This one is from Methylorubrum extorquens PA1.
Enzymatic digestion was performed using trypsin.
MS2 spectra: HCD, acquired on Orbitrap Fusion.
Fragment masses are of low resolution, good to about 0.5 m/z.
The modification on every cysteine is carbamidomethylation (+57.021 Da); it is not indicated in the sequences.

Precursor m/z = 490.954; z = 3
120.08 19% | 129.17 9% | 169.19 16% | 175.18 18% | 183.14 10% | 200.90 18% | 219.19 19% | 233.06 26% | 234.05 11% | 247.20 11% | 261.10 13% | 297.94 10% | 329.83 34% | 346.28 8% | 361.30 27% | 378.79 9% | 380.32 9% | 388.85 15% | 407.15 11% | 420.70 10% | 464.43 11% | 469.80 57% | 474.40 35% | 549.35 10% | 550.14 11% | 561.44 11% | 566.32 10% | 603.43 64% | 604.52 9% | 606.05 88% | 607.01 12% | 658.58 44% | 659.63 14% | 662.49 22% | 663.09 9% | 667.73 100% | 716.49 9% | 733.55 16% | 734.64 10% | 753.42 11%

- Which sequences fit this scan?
  M[+15.9949]ILRQPLEIVSR
Confidence: 99%

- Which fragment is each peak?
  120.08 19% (a(1)) | 129.17 9% (?) | 169.19 16% (?) | 175.18 18% (y(1)) | 183.14 10% (?) | 200.90 18% (?) | 219.19 19% (?) | 233.06 26% (?) | 234.05 11% (?) | 247.20 11% (?) | 261.10 13% (?) | 297.94 10% (?) | 329.83 34% (b(5) 2+) | 346.28 8% (a(3)) | 361.30 27% (y(3)) | 378.79 9% (?) | 380.32 9% (?) | 388.85 15% (?) | 407.15 11% (?) | 420.70 10% (?) | 464.43 11% (?) | 469.80 57% (?) | 474.40 35% (y(4)) | 549.35 10% (y(9) 2+) | 550.14 11% (?) | 561.44 11% (?) | 566.32 10% (?) | 603.43 64% (y(5)) | 604.52 9% (y(5) isotope) | 606.05 88% (y(10) 2+) | 607.01 12% (?) | 658.58 44% (b(5)) | 659.63 14% (b(5) isotope) | 662.49 22% (y(11) 2+) | 663.09 9% (?) | 667.73 100% (?) | 716.49 9% (y(6)) | 733.55 16% (?) | 734.64 10% (?) | 753.42 11% (?)

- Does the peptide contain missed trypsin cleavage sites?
  The sequence shows 1: after R4.

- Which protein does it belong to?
  Small ribosomal subunit protein uS9 (rpsI, A9W606), residues 77 to 88.